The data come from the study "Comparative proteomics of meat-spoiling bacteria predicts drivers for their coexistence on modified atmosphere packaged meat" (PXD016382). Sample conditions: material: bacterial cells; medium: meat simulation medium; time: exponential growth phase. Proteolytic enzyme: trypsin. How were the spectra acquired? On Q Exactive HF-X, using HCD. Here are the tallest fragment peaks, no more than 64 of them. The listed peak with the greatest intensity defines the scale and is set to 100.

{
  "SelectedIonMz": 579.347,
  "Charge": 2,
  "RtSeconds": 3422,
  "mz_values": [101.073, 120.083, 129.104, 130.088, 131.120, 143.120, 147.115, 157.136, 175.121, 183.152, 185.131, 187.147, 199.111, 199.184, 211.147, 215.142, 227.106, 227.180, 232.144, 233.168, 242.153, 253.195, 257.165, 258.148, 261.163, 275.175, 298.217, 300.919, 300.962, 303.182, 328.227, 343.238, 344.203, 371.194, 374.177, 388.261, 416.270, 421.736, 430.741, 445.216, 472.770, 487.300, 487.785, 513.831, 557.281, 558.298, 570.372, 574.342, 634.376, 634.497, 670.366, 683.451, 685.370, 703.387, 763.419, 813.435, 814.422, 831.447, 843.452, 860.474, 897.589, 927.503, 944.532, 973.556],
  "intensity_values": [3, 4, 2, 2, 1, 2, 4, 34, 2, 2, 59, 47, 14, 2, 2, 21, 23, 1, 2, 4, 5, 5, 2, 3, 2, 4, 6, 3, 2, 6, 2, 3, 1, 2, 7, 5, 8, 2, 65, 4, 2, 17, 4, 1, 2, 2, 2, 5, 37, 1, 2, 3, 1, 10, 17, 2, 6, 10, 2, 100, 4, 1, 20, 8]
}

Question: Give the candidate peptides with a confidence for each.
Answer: ALLPEFALAGR
How sure: confident, 99%

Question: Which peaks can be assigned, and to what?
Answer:
immonium F 120.083
a2 157.136
y1 175.121
int(LP-CO) 183.152
b2 185.131
int(PE-CO) 199.111
int(LL-CO) 199.184
int(LP) 211.147
int(PE) 227.106
int(LL) 227.180
y2 232.144
int(LAG) 242.153
b3 298.217
y3 303.182
int(PEF) 374.177
y4 416.270
y8-H2O^2+ 421.736
y8^2+ 430.741
int(PEFA) 445.216
int(PEFAL) 558.298
y6 634.376
y7 763.419
y8-NH3 843.452
y8 860.474
y9 973.556
Likely co-fragmented peptide: TLLQEWLQK [z=2] - y1 147.115, b2 215.142, y2 275.175, b3 328.227, y3 388.261, y4 574.342, y5 703.387, y6 831.447, y7 944.532